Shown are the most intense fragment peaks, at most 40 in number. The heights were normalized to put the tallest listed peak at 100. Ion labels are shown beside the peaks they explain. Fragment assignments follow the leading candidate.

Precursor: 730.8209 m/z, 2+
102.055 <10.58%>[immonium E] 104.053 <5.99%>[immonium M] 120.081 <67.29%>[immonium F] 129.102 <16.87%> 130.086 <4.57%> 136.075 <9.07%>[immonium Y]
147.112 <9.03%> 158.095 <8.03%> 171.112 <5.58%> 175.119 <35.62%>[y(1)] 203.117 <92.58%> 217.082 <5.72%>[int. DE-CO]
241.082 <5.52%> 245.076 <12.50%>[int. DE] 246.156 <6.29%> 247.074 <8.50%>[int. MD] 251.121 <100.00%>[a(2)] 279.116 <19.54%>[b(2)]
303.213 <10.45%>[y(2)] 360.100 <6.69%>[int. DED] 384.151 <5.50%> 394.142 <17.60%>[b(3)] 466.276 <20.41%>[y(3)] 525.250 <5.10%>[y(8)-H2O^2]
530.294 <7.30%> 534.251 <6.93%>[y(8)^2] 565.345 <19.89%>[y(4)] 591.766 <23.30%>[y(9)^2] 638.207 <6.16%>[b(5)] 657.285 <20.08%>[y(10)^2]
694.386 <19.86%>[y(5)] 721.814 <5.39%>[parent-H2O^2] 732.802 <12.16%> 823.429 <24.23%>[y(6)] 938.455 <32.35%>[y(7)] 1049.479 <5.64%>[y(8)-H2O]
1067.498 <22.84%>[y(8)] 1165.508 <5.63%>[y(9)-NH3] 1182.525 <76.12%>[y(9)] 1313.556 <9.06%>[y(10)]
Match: FMDEDEEVYKR, confident, 99%
PTMs: none
Elemental formula: C63H93N15O23S
Monoisotopic mass: 1459.6289 Da
Intensity explained: 78%
Bonds covered: 10 of 10
Organism: Homo sapiens
Measured neutral mass: 1459.627 Da

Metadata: The origin of the sample is Homo sapiens. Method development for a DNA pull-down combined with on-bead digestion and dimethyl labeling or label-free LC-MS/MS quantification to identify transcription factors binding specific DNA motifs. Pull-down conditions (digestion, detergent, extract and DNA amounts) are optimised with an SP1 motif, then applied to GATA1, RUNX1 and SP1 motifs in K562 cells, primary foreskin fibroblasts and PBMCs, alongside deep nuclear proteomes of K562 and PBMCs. Sample conditions: strain: K562; treatment: none (nuclear proteome); extract: nuclear extract, FASP digest; method: label-free, SAX fractionation; fraction: SAX pH 3. Fragmentation was carried out by HCD.